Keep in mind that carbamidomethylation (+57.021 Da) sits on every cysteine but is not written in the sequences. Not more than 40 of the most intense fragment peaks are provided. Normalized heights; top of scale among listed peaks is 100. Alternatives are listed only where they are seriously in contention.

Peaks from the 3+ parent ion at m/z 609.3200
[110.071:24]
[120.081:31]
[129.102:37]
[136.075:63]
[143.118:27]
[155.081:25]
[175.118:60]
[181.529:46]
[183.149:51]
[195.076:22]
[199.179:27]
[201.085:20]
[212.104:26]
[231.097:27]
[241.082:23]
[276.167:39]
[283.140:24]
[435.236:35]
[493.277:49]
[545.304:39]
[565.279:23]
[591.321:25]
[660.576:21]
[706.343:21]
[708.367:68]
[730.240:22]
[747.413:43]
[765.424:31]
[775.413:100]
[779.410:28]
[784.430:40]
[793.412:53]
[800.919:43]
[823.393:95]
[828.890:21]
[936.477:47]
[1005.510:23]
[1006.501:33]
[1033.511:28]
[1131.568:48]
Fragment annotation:
| m/z | ion |
|---|---|
| 175.118 | y1 +R |
| 545.304 | y4 +EQI |
| 708.367 | y5 +Y |
| 823.393 | y6 +D |
| 936.477 | y7 +L |
| 784.430 | y13++ |
| 793.412 | b7 |
| 241.082 | b2-H2O |
| 565.279 | b5-H2O |
| 283.140 | b5-H2O++ |
| 775.413 | b7-H2O |
| 493.277 | b9-H2O++ |
| 231.097 | a2 |
| 765.424 | a7 |
| 201.085 | int(EA) |
| 136.075 | imm Y |
ID: EEAPRPLPLDYEQIR
Probability: 99%
Next best: none
Matched intensity: 51%; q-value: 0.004; Protein: Multimerin-2 (Mmrn2, A6H6E2); Location: 624-638; Specificity: one end was not made by the enzyme

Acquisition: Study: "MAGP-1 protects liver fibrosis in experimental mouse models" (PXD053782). Source species: Mus musculus. Sample details: material: liver extracellular matrix scaffold; genotype: wild type (Mfap2+/+ littermate); treatment: carbon tetrachloride (CCl4) injection; time: 8 weeks of CCl4; extract: decellularized insoluble matrix, in-solution digest. Digestion: trypsin. The fragmentation method was HCD, and the measurements were made on LTQ Orbitrap Elite.